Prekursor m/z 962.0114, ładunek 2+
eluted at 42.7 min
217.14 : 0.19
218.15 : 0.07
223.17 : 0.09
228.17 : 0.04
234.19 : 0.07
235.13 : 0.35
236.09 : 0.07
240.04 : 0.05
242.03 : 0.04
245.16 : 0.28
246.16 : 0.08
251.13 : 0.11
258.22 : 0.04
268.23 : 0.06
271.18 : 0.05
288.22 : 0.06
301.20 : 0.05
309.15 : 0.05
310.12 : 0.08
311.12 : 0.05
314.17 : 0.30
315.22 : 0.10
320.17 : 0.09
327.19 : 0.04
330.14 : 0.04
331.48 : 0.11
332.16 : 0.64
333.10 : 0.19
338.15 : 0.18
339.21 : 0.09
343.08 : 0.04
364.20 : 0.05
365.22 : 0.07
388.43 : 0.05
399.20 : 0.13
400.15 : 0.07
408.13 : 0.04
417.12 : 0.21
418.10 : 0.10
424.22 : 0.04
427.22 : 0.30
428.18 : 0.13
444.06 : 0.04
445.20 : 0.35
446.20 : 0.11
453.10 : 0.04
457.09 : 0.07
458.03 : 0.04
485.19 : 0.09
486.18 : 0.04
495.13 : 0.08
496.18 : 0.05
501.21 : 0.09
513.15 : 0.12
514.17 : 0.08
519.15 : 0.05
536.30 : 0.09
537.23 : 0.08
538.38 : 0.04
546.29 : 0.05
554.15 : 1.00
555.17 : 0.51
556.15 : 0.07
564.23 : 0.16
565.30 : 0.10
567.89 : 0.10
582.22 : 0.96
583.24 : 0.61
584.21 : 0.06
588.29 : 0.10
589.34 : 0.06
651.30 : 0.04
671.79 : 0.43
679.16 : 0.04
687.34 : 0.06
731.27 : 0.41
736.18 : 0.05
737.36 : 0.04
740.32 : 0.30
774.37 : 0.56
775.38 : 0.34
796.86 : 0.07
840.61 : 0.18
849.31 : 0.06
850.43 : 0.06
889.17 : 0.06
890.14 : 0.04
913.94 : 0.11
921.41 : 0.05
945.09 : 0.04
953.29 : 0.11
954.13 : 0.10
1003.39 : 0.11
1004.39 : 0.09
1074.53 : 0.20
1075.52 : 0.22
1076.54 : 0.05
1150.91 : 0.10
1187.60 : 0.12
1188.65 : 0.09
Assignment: PFSLHPGLANDSVSGGVIR
Chance of being right: 99%
PTMs: none
Calculated monoisotopic mass: 1922.0010 Da
Precursor mass error: +3.8 ppm
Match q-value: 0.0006
From protein: Oligopeptide-binding protein OppA (oppA, P24141)
Residues: 50-68
Protein's organism: Bacillus subtilis
Precursor neutral mass: 1922.008 Da
Termini: one end was not made by the enzyme
Order taken from the database: P1-F2, P6-G7, N10-D11, G15-V17, I18-R19
Peak labels: 217.14 [a2], 245.16 [b2], 271.18 [y2-NH3], 288.22 [y2], 314.17 [b3-H2O], 332.16 [b3], 417.12 [a4], 427.22 [b4-H2O or y4-NH3], 445.20 [b4], 446.20 [b4 M+1], 501.21 [y5], 564.23 [b5-H2O], 582.22 [b5], 588.29 [y6], 651.30 [a6], 671.79 [y14(2+)], 687.34 [y7], 740.32 [b15(2+) or y15(2+)], 774.37 [y8], 775.38 [y8 M+1], 1003.39 [y10], 1074.53 [y11], 1187.60 [y12], 1188.65 [y12 M+1]

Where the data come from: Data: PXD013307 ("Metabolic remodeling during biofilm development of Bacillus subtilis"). The analysed material came from Bacillus subtilis subsp. subtilis NCIB 3610 = ATCC 6051 = DSM 10. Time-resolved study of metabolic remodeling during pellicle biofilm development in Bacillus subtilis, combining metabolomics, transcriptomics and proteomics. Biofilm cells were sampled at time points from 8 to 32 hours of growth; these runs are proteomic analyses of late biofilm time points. Experimental condition: strain: NCIB 3610; material: pellicle biofilm cells; time: 28 h. Proteins were cut into peptides with trypsin. These are HCD spectra. Fragments were measured at unit resolution, so match them within 0.5 m/z.